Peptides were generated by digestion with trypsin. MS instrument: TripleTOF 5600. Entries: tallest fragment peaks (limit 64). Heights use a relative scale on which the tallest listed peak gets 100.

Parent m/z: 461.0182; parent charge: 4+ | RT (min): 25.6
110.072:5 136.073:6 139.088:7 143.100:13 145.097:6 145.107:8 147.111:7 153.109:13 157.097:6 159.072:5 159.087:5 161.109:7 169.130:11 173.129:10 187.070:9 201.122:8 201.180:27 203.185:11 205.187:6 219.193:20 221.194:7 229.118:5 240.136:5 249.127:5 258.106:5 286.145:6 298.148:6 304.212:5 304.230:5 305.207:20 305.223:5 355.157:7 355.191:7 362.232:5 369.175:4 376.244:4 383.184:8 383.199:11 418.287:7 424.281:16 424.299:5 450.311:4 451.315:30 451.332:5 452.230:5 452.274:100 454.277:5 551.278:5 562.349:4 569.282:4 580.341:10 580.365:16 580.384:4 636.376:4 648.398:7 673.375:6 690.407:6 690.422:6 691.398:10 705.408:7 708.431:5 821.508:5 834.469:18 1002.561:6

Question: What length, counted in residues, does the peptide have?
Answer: Residues: 11.

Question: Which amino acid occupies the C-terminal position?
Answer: Lysine [K].

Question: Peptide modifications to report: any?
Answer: Yes. The peptide carries the following: an iTRAQ 8-plex tag on the N-terminus and an iTRAQ 8-plex tag on K11.

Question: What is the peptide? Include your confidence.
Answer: [iTRAQ8plex]-FPVGEVSLQEK[iTRAQ8plex] (99%)

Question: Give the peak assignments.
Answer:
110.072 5 ?
136.073 6 ?
139.088 7 ?
143.100 13 ?
145.097 6 ?
145.107 8 ?
147.111 7 ?
153.109 13 ?
157.097 6 ?
159.072 5 ?
159.087 5 ?
161.109 7 ?
169.130 11 ?
173.129 10 ?
187.070 9 ?
201.122 8 ?
201.180 27 ?
203.185 11 ?
205.187 6 ?
219.193 20 ?
221.194 7 ?
229.118 5 ?
240.136 5 ?
249.127 5 ?
258.106 5 ?
286.145 6 ?
298.148 6 ?
304.212 5 ?
304.230 5 ?
305.207 20 ?
305.223 5 ?
355.157 7 ?
355.191 7 ?
362.232 5 ?
369.175 4 ?
376.244 4 ?
383.184 8 ?
383.199 11 ?
418.287 7 ?
424.281 16 a1
424.299 5 ?
450.311 4 ?
451.315 30 y1
451.332 5 ?
452.230 5 ?
452.274 100 b1
454.277 5 ?
551.278 5 ?
562.349 4 y2-H2O
569.282 4 ?
580.341 10 ?
580.365 16 y2
580.384 4 ?
636.376 4 ?
648.398 7 b3
673.375 6 ?
690.407 6 y3-H2O
690.422 6 ?
691.398 10 y3-NH3
705.408 7 ?
708.431 5 y3
821.508 5 y4
834.469 18 b5
1002.561 6 b7-H2O

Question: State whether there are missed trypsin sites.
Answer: No, none.

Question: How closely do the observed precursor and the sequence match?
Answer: The theoretical m/z is 461.0212, which gives an error of -6.4 ppm.

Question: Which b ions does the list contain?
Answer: b1, b3 and b5.